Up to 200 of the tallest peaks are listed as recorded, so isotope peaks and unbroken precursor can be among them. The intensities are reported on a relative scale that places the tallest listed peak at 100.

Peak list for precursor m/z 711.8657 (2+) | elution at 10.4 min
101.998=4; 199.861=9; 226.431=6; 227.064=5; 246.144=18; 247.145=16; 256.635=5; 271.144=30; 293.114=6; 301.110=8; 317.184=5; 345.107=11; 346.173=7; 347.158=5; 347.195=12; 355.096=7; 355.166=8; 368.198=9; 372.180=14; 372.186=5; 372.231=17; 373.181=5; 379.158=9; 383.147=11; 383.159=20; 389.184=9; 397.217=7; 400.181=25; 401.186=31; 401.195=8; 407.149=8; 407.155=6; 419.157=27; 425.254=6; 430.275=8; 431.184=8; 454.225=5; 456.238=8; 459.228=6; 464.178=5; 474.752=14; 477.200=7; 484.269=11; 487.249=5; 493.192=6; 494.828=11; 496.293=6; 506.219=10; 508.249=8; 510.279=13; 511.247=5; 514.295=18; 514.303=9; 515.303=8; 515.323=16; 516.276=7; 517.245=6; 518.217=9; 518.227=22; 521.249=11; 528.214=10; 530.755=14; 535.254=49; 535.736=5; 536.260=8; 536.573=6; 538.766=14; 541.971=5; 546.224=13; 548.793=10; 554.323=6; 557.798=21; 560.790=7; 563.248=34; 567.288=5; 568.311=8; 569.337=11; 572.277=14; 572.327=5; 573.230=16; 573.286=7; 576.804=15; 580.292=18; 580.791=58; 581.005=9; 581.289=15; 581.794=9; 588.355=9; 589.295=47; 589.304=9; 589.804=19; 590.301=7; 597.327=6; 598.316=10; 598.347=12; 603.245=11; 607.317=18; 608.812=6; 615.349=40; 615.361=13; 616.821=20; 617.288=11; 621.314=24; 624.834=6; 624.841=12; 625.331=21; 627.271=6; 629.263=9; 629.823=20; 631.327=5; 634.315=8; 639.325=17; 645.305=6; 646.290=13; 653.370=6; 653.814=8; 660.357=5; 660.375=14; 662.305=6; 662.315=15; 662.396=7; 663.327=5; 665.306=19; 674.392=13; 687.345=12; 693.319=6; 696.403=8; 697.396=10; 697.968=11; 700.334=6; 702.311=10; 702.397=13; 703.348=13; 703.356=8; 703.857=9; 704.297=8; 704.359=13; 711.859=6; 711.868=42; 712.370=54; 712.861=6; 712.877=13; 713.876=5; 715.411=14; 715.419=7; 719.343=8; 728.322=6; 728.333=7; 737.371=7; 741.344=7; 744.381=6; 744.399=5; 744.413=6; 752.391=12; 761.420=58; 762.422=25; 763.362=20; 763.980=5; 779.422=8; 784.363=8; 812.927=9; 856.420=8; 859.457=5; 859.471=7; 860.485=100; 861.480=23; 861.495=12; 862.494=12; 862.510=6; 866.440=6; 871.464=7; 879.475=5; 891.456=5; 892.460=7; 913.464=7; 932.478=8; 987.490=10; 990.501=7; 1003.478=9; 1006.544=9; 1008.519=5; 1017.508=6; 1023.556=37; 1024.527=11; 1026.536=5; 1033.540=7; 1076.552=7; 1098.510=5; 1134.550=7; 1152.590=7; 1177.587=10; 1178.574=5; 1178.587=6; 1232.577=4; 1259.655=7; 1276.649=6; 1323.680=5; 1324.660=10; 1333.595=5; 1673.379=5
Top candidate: VGNEYVTKGQTVQ
Assignment confidence: very high
Mass error: +1.3 ppm | Matched intensity: 39% | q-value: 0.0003 | Neutral mass: 1421.717 Da | Stretches of unproven order: G2-N3
Explained peaks: 860.485 is y8, 761.420 is y7, 580.791 is b11-NH3²⁺, 712.370 is precursor²⁺ iso1, 535.254 is a5, 589.295 is b11²⁺, 711.868 is precursor²⁺, 1023.556 is y9, 563.248 is b5, 271.144 is b3, 400.181 is b4, 762.422 is y7 iso1, 861.480 is y8 iso1, 763.362 is b7, 629.823 is b12-H2O²⁺, 383.159 is b4-NH3, 580.292 is b11-H2O²⁺, 246.144 is y2, 581.289 is b11-NH3²⁺ iso1, 576.804 is y10²⁺, 662.315 is b6, 538.766 is b10²⁺, 474.752 is b9²⁺, 660.375 is y6, 546.224 is b5-NH3, 703.348 is precursor-NH3²⁺, 712.877 is precursor²⁺ iso2, 347.195 is y3, 861.495 is y8 iso1, 862.494 is y8 iso2, 1177.587 is b11, 581.794 is b11-NH3²⁺ iso2, 536.260 is a5 iso1, 653.814 is y12-NH3²⁺, 1152.590 is y10, 1076.552 is b10, 1259.655 is b12-NH3, 407.155 is internal NEY, 1178.587 is b11 iso1, 1276.649 is b12, 372.186 is a4, 464.178 is internal GNEY, 744.399 is y7-NH3, 891.456 is b8, 1323.680 is y12

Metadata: This one is from Mus musculus. The sample: material: muscle; extract: endogenous peptide extract. Take into account that no protease digestion was applied to these peptides. MS used: timsTOF HT.